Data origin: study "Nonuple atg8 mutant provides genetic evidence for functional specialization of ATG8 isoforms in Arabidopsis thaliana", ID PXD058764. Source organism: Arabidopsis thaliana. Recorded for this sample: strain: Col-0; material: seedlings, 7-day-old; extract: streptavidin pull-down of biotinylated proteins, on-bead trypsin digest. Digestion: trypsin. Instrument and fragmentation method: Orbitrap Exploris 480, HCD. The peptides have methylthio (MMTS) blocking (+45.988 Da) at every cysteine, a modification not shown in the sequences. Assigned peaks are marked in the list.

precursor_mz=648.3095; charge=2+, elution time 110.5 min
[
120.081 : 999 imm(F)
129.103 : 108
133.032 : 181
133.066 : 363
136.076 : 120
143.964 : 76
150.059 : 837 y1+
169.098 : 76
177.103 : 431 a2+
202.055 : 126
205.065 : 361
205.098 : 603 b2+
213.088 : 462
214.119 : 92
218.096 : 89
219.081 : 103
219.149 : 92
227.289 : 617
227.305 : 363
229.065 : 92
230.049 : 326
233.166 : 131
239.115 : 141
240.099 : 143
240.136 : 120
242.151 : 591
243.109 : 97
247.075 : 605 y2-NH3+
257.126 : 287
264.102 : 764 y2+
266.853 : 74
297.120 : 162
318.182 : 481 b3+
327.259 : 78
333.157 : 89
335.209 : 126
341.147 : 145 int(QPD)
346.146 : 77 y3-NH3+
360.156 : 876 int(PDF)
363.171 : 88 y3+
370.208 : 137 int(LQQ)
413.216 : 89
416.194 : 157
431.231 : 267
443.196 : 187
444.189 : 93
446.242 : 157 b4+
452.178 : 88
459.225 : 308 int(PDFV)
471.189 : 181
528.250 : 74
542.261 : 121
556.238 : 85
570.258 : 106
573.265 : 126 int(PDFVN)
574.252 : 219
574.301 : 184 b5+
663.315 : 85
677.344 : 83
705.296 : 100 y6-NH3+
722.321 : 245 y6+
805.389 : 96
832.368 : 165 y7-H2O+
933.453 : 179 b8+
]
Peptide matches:
1) GFLQQPDFVNM | secure, 99%
Precursor mass error: +2.2 ppm | Explained intensity: 50% | Bonds covered: 7 of 10 | Measured neutral mass: 1294.604 Da | Peptide ends: one end was not made by the enzyme